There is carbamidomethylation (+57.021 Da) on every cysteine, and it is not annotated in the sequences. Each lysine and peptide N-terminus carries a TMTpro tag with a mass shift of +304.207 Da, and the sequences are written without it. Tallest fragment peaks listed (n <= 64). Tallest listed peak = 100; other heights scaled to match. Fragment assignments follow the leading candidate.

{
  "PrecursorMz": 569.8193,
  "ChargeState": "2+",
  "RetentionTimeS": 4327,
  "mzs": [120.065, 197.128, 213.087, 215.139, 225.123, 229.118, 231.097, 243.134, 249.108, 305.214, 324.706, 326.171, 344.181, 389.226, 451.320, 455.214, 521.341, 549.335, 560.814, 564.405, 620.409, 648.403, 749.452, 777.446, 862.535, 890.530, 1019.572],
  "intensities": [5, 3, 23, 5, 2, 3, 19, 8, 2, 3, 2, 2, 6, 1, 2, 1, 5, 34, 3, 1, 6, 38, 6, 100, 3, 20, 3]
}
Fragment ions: y1 (120.07) | y2 (249.11) | b2 (549.34) | b3 (648.40) | b4 (777.45) | b5 (890.53) | b6 (1019.57) | y2-18 (231.10) | y3-18 (344.18) | a2 (521.34) | a3 (620.41) | a4 (749.45) | a5 (862.54) | prec-18^2+ (560.81) | internal EL-28 (215.14) | internal EL-18 (225.12) | internal VE (229.12) | internal EL (243.13) | tag ion (305.21)
Rank 1: PFVELET
Assignment confidence: almost certain, 98%
PTMs: only the fixed ones
Formula: C47[13C]7H84N8[15N]2O16
Calculated monoisotopic mass: 1137.6242 Da
Error: -0.2 ppm
Backbone bonds with an ion: 5 of 6
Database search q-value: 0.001
Organism: Mus musculus
Precursor neutral mass: 1137.624 Da
Termini: one end was not made by the enzyme

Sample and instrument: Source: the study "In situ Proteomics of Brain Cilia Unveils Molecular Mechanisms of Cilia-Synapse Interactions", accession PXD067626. The sample was prepared from Mus musculus. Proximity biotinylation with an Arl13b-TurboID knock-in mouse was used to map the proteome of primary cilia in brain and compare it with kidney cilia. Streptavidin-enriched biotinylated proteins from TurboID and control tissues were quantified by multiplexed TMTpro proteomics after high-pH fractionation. Sample conditions: extract: streptavidin-enriched biotinylated proteins; fraction: fraction 3. The proteins underwent trypsin digestion. Precursor fragmentation: HCD.